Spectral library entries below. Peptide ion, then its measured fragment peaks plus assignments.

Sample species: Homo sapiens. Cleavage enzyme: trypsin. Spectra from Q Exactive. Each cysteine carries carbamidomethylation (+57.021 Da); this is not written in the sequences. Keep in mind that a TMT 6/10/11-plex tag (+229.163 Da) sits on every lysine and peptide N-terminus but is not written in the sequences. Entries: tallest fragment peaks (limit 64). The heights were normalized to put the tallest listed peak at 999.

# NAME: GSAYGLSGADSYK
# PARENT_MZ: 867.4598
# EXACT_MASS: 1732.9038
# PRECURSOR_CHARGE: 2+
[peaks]
100.10 [20]
100.75 [20]
101.10 [22]
101.67 [19]
103.25 [24]
110.07 [23]
119.23 [23]
136.08 [96] imm(Y)
152.36 [23]
161.45 [24]
169.36 [26]
173.15 [60]
175.16 [40]
178.25 [300]
186.15 [67]
187.36 [27]
188.16 [104]
199.52 [32]
221.16 [46]
230.17 [999] tag ion
258.14 [33] int GLS
259.20 [68] a1
287.19 [143] b1
326.69 [34]
346.23 [224] a2
374.22 [357] b2
376.28 [325] y1
417.27 [328] a3
430.25 [38]
445.26 [443] b3
518.26 [32]
539.34 [121] y2
572.40 [36]
580.33 [241] a4
608.33 [243] b4
626.37 [367] y3
665.35 [442] b5
665.41 [39]
741.40 [64] y4
750.44 [196] a6
750.66 [33]
778.43 [159] b6
801.38 [35]
812.44 [67] y5
837.47 [72] a7
865.47 [105] b7
869.46 [108] y6
922.49 [97] b8
956.49 [131] y7
965.53 [37] a9
968.60 [40]
993.53 [43] b9
1108.55 [249] b10
1126.60 [71] y9
1195.58 [43] b11
1289.65 [68]
1330.66 [38]
1576.78 [43]
1578.80 [53]
Posterior probability: 99%

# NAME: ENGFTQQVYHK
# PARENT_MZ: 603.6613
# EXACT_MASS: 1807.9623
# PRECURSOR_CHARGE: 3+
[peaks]
101.07 [129] imm(Q)
110.07 [385] imm(H)
119.08 [41]
120.08 [204] imm(F)
133.04 [45]
136.08 [128] imm(Y)
143.12 [54]
156.08 [41]
173.15 [58]
175.12 [47]
176.16 [55]
178.25 [230]
186.15 [51]
188.16 [58]
212.10 [36]
214.15 [43]
229.17 [46]
230.17 [999] tag ion
242.15 [71]
248.18 [105]
257.17 [155] y2++
301.13 [34] int YH
313.18 [46]
315.26 [41]
331.22 [74] a1
343.26 [71]
345.18 [36]
359.21 [118] b1
375.27 [41]
376.28 [732] y1
389.70 [47]
472.30 [94]
473.26 [66] b2
474.24 [42]
489.36 [69]
490.25 [53]
513.33 [222] y2
530.28 [261] b3
574.34 [50]
581.36 [50]
587.32 [48]
631.40 [49]
649.35 [168] a4
676.40 [216] y3
677.34 [256] b4
724.38 [71]
750.40 [47] a5
760.38 [95] b5-H2O
775.46 [60] y4
778.39 [155] b5
794.44 [34]
795.42 [36]
878.46 [44] a6
883.36 [47]
886.50 [36] y5-NH3
906.45 [161] b6
923.48 [36]
940.38 [43]
977.56 [35]
1006.51 [35] a7
1034.51 [97] b7
1047.62 [52]
1048.60 [158]
1205.73 [348]
Posterior probability: 99%

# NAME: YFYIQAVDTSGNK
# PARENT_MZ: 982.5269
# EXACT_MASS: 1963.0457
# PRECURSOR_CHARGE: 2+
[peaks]
100.10 [14]
101.07 [13]
101.10 [13]
120.08 [28]
132.14 [29]
136.08 [48] imm(Y)
158.13 [13]
173.14 [21]
175.15 [15]
176.16 [74]
178.24 [23]
186.15 [21]
188.16 [107]
200.10 [14] int QA
229.17 [23]
229.19 [12]
230.17 [999] tag ion
242.15 [23] int IQ
248.18 [31]
249.16 [20]
283.14 [43] int FY-CO
311.14 [48] int FY
313.19 [23] int IQA
313.24 [21]
330.27 [11]
365.24 [207] a1
376.28 [105] y1
393.23 [407] b1
405.21 [15] int YIQ
450.26 [11]
473.29 [19] y2-NH3
476.25 [11] int YIQA
490.32 [41] y2
496.31 [12]
512.31 [110] a2
540.30 [363] b2
547.34 [87] y3
613.32 [15]
634.37 [82] y4
675.37 [158] a3
702.38 [10]
703.37 [320] b3
735.42 [115] y5
742.36 [39]
788.46 [43] a4
816.45 [117] b4
833.47 [20]
850.45 [77] y6
856.45 [12]
916.52 [31] a5
944.51 [99] b5
949.52 [38] y7
1015.54 [47] b6
1020.55 [40] y8
1044.59 [13]
1114.60 [10]
1131.59 [32] y9-NH3
1148.61 [19] y9
1229.64 [13] b8
1261.70 [10] y10
Posterior probability: 99%

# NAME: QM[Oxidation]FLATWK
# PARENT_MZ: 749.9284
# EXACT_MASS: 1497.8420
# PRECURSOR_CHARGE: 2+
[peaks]
110.07 [62]
120.08 [56] imm(F)
159.08 [19]
173.15 [56]
175.11 [45]
175.14 [15]
176.16 [96]
186.14 [40]
188.16 [105]
229.17 [16]
230.17 [999] tag ion
231.11 [21]
247.20 [71]
273.21 [71]
330.23 [324] a1
330.27 [20]
331.22 [19]
358.23 [483] b1
376.28 [360] y1
413.27 [45]
415.24 [24]
441.27 [186] b2-CH4SO
463.29 [17]
505.26 [53] b2
534.32 [292]
543.37 [22]
560.34 [82]
562.36 [296] y2
588.33 [254] b3-CH4SO
615.36 [47]
619.37 [15]
624.34 [25] a3
652.33 [52] b3
663.40 [230] y3
673.42 [54]
682.41 [18]
682.89 [79]
701.42 [234] b4-CH4SO
709.42 [50]
732.41 [22]
734.44 [232] y4
742.41 [63]
765.42 [45] b4
772.46 [207] b5-CH4SO
788.45 [181]
803.47 [19]
829.49 [25]
836.46 [16] b5
847.53 [105] y5
855.49 [46]
873.51 [138] b6-CH4SO
912.49 [16]
994.59 [84] y6
1059.60 [46]
1076.61 [14]
1077.62 [200] y7-CH4SO
1120.62 [20]
1180.47 [16]
1205.68 [49]
1259.71 [19]
1276.73 [130]
1341.75 [19]
1349.79 [111]
1434.85 [990]
Posterior probability: 99%